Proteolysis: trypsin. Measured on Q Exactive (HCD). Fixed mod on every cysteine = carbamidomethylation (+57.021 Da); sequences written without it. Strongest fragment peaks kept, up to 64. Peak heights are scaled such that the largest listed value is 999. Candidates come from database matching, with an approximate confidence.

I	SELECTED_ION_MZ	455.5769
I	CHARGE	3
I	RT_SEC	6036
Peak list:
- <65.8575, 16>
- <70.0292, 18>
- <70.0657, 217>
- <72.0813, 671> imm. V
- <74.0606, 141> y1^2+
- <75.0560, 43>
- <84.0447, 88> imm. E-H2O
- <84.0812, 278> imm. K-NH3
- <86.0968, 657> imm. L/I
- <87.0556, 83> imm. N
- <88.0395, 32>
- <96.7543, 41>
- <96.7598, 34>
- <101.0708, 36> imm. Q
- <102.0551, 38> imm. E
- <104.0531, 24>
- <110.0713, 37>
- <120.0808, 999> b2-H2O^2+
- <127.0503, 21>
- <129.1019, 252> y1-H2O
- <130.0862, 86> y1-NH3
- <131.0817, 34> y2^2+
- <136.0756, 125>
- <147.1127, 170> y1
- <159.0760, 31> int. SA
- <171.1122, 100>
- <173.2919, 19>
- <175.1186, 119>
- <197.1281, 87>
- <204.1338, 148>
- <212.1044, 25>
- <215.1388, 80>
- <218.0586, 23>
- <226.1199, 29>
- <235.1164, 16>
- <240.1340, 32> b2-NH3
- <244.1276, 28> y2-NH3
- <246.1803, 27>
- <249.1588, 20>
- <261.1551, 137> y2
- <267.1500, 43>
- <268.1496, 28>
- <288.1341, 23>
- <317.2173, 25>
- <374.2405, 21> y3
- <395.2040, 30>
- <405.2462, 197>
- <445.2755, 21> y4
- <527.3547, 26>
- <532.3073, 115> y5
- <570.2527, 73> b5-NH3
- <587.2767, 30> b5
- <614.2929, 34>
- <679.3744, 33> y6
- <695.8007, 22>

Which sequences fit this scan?
KQSENVFSALNK (confident)

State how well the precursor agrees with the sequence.
Computed m/z 455.5771, giving -0.5 ppm error.

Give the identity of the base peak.
At m/z 120.0808: b2-H2O^2+, corresponding to the first 2 residues (KQ), charge 2+ after loss of water.

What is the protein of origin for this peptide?
Actin-related protein 2/3 complex subunit (TRIADDRAFT_60814, B3S988, Trichoplax adhaerens), residues 292 to 303.